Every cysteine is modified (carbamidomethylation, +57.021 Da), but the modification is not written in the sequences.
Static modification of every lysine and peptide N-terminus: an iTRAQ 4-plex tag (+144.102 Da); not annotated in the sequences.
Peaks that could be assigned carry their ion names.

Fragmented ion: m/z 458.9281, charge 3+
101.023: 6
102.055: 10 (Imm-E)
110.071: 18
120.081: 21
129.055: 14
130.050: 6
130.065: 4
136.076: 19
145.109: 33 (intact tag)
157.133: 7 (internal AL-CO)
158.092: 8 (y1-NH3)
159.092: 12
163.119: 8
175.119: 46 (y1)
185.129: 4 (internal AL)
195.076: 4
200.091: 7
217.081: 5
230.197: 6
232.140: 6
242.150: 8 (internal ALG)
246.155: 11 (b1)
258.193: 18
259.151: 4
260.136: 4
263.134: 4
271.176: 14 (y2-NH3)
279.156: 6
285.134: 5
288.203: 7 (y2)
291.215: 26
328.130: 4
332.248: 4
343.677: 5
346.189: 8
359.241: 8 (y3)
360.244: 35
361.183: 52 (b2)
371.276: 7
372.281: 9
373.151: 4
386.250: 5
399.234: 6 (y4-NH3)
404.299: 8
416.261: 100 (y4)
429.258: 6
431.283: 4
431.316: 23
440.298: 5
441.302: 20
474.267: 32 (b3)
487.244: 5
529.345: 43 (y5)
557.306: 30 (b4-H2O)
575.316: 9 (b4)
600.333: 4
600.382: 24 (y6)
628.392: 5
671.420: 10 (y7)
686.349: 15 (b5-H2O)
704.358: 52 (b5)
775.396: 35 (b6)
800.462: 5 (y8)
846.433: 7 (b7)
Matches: {"TDITEAALGALR": "99%"}
Molecular formula: C56[13C]3H103N16[15N]O20
Calculated monoisotopic mass: 1373.7636 Da
Matched intensity: 61%
Cleavages seen: 11 of 11
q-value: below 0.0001
Taxon: Mus musculus

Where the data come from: Derived from Mus musculus. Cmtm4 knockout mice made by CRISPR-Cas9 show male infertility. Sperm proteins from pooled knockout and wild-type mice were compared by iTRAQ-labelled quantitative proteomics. Conditions of this sample: material: sperm; itraq mix: Cmtm4 knockout and wild type. Digested with trypsin. Acquisition instrument: Q Exactive.